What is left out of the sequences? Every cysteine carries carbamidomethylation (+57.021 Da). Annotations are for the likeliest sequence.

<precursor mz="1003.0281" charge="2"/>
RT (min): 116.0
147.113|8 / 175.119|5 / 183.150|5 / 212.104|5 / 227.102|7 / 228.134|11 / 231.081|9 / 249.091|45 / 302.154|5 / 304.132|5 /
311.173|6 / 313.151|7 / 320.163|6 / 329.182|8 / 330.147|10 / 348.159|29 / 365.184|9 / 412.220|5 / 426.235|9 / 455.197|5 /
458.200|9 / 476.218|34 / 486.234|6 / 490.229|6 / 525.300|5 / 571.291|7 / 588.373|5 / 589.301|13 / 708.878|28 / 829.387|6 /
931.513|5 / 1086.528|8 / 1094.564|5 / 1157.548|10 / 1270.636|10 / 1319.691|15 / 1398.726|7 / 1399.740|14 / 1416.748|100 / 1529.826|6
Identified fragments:
ion	m/z
y1	147.113
y6	588.373
y9	931.513
y12	1319.691
y13	1416.748
y13++	708.878
y14	1529.826
b2	249.091
b3	348.159
b4	476.218
b5	589.301
y13-H2O	1398.726
b2-H2O	231.081
b3-H2O	330.147
b4-CH4SO	412.220
b5-CH4SO	525.300
b5-H2O	571.291
a3	320.163
internal VQ	228.134
internal TVQ-H2O	311.173
internal TVQ	329.182
internal PPQY	486.234
internal PQYT	490.229
Putative peptide: M(+15.99)TVQLPPQYTNQGSLALK
P(correct): 99%
Monoisotopic mass: 2004.0350 Da | Bond coverage: 8 of 17 | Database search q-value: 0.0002 | Source protein: Transthyretin-like family protein (ttr-50, G5EE48) | Location: 131-148 | Residues the ladder does not order: M1-T2, P7-Y9, T10-Q12, G13-L17

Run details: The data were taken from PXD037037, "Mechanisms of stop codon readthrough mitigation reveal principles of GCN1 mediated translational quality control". Organisms in this study: Caenorhabditis elegans and Homo sapiens. Cleavage enzyme: trypsin. Fragment spectra were generated by HCD and measured on Q Exactive HF.